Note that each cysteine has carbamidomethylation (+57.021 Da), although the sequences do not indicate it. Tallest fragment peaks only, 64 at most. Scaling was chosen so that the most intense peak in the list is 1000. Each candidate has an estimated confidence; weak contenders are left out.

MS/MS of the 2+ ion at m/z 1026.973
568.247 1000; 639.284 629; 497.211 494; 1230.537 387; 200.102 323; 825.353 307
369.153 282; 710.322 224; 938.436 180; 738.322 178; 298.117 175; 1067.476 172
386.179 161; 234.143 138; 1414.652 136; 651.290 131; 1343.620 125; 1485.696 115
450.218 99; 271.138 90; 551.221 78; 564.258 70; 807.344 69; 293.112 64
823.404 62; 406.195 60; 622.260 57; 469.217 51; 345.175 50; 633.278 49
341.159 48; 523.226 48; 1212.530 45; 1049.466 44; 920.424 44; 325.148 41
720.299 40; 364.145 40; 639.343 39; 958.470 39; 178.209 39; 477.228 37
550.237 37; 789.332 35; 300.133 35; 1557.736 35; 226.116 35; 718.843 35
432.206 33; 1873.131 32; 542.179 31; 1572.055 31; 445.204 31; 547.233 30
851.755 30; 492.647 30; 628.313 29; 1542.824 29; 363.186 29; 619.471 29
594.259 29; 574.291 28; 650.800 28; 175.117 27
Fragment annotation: y2 +SK at 234.143, y3 +E at 363.186, y4 +S at 450.218, y5 +N at 564.258, y6 +S at 651.290, y7 +S at 738.322, y8 +S at 825.353, y9 +L at 938.436, y10 +E at 1067.476, y11 +Y at 1230.537, y12 +I at 1343.620, y13 +A at 1414.652, y14 +A at 1485.696, b2 +[Gln->pyro-Glu]-QW at 298.117, b3 +A at 369.153, b4 +Q at 497.211, b5 +A at 568.247, b6 +A at 639.284, b7 +A at 710.322, b8 +I at 823.404, y3-H2O at 345.175, y4-H2O at 432.206, y5-NH3 at 547.233, y6-H2O at 633.278, y8-H2O at 807.344, y9-H2O at 920.424, y10-H2O at 1049.466, y11-H2O at 1212.530, b5-H2O at 550.237, b5-NH3 at 551.221, b6-NH3 at 622.260, a3 at 341.159, a4 at 469.217, internal-AQ at 200.102, internal-AQA at 271.138, internal-YE at 293.112, internal-WAQ at 386.179, internal-IYE at 406.195, internal-AIYE at 477.228
Call: [Gln->pyro-Glu]-QWAQAAAIYELSSSNSESK
Confidence: firm, 99%
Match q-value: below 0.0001

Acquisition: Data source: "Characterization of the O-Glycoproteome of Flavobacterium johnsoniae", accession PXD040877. The sample analysed here came from Flavobacterium johnsoniae UW101. Experimental condition: strain: UW101; material: soluble fraction; extract: SDS-PAGE gel bands, trypsin digest. Proteolysis: trypsin. Run on Orbitrap Fusion Lumos.